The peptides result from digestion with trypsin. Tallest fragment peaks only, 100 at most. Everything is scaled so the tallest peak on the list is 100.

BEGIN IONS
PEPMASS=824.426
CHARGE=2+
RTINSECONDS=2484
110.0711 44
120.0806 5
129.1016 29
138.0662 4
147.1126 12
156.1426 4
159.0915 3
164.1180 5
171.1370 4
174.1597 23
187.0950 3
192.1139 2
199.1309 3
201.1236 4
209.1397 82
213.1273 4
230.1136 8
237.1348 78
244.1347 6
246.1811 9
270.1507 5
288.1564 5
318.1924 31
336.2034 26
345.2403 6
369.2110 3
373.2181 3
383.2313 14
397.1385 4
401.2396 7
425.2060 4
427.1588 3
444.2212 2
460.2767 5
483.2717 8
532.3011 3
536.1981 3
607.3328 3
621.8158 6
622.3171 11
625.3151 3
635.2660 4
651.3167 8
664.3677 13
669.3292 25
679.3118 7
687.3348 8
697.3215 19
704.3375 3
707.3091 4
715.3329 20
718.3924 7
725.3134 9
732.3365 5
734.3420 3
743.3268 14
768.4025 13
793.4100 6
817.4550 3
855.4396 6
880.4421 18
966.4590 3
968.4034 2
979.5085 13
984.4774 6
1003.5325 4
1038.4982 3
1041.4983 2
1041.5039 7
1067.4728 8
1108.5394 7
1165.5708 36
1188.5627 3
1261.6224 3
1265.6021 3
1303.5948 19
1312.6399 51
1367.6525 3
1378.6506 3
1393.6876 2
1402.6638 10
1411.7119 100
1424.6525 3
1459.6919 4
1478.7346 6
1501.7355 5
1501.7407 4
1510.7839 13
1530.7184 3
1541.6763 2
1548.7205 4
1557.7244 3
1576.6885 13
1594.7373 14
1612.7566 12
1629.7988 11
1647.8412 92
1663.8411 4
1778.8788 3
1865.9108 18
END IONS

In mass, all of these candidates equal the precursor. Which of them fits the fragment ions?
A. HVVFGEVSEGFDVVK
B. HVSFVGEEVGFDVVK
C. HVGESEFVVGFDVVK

Best fit: A
b and y ions matched in the spectrum: 23 for A, 13 for B and 13 for C.

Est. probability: 99%
Explained peaks:
147.1126 → y1
246.1811 → y2
460.2767 → y4
664.3677 → y6
793.4100 → y7
880.4421 → y8
979.5085 → y9
1165.5708 → y11
1312.6399 → y12
1411.7119 → y13
1510.7839 → y14
237.1348 → b2
336.2034 → b3
483.2717 → b4
669.3292 → b6
768.4025 → b7
855.4396 → b8
984.4774 → b9
1041.4983 → b10
1188.5627 → b11
1303.5948 → b12
1402.6638 → b13
1501.7355 → b14
129.1016 → y1-H2O
1393.6876 → y13-H2O
318.1924 → b3-H2O
966.4590 → b9-H2O
209.1397 → a2
1647.8412 → parent
110.0711 → imm H
120.0806 → imm F